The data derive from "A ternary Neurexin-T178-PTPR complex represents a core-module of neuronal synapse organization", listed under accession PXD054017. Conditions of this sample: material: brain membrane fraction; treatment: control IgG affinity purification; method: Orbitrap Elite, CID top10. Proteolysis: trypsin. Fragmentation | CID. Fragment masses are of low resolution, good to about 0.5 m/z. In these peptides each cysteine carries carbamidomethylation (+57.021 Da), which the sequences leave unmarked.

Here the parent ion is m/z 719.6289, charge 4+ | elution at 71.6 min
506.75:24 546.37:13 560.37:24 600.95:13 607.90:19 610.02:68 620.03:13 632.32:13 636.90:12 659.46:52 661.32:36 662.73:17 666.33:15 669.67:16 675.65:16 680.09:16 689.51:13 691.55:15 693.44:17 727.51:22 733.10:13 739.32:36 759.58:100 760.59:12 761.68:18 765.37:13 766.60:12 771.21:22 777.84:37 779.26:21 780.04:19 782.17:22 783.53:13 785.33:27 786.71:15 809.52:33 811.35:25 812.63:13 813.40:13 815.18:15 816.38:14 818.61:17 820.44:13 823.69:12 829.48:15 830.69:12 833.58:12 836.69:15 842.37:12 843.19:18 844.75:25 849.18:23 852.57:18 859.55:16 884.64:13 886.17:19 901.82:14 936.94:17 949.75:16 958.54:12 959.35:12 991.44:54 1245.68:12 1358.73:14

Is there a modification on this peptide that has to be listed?
No modifications to list.

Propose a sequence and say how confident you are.
FAILTDPNSNDGLVTVVKPIDFETNR [99%]

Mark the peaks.
546.37 (b(5)); 610.02 (y(10)^2); 659.46 (y(11)^2); 661.32 (b(6)); 666.33 (y(5)); 680.09 (b(13)^2); 739.32 (y(20)^3); 759.58 (y(13)^2); 777.84 (y(21)^3); 829.48 (b(16)^2); 844.75 (y(15)^2); 959.35 (b(9) or y(17)^2); 991.44 (y(8)); 1245.68 (b(12)); 1358.73 (b(13))

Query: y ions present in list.
y5, y8, y10, y11, y13, y15, y20 and y21.

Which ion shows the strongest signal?
It is y(13)^2 at m/z 759.58: the last 13 residues (VTVVKPIDFETNR), charge 2+.

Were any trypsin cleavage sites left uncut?
Zero missed sites.

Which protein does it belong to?
Cadherin-2 (Cdh2, P15116, Mus musculus), residues 431 to 456; it is shared, with other genes numbering 1.